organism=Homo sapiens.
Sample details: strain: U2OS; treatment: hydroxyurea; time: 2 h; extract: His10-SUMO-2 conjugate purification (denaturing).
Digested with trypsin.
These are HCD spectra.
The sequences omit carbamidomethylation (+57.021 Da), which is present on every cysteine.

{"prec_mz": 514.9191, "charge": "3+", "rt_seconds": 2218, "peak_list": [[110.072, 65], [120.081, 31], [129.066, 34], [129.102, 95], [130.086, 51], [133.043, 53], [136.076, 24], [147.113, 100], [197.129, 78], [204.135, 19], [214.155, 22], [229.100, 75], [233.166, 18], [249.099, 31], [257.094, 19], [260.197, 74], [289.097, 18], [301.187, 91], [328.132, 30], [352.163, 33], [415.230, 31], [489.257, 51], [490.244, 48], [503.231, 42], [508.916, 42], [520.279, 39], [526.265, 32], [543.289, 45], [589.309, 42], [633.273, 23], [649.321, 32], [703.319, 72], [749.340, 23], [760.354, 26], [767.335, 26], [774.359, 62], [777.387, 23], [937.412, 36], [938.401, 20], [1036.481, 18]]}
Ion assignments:
147.113,y_1
129.102,y_1-18
260.197,y_2
110.072,Imm-H
133.043,Imm-C(cam)
489.257,b_4-18
130.086,y_1-17
490.244,b_4-17
503.231,b_8-18^2
508.916,precursor-18^3
589.309,b_5-17
520.279,y_4
937.412,y_7
649.321,y_5
760.354,y_6-17
777.387,y_6
633.273,b_10-18^2
749.340,b_6-17
214.155,a_2
289.097,internal-CQ
1036.481,y_8
Proposed peptide: QIQHVCQEMELK, probability 99%
PTMs: only the fixed ones | Share of listed intensity explained: 55% | Cleavages seen: 7 of 11 | From protein: Zinc finger protein 280D (ZNF280D, Q6N043) | Organism: Homo sapiens | Measured neutral mass: 1541.735 Da